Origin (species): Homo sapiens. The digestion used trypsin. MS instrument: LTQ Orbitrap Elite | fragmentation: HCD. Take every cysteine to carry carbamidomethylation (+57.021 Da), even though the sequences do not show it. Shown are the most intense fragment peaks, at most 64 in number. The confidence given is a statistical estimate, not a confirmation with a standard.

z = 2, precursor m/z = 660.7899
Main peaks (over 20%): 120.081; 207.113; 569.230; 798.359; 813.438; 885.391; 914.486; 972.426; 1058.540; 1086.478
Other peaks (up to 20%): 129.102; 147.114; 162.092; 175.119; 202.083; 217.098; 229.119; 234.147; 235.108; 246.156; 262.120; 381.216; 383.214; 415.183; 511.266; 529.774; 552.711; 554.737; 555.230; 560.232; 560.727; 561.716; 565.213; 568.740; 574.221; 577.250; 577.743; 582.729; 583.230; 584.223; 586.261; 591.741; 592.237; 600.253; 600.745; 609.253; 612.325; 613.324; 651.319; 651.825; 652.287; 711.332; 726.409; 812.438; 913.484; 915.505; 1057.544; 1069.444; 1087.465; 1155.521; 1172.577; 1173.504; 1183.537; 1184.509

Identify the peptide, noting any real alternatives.
FSNSSSSNEFSK 99%

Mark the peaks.
120.081 = immonium F | 129.102 = y_1-H2O | 147.114 = y_1 | 202.083 = SN internal | 207.113 = a_2 | 217.098 = b_2-H2O | 234.147 = y_2 | 235.108 = b_2 | 381.216 = y_3 | 592.237 = b_6-H2O | 652.287 = prec-NH3²⁺ | 711.332 = y_6 | 798.359 = y_7 | 885.391 = y_8 | 972.426 = y_9 | 1069.444 = y_10-NH3 | 1086.478 = y_10 | 1173.504 = y_11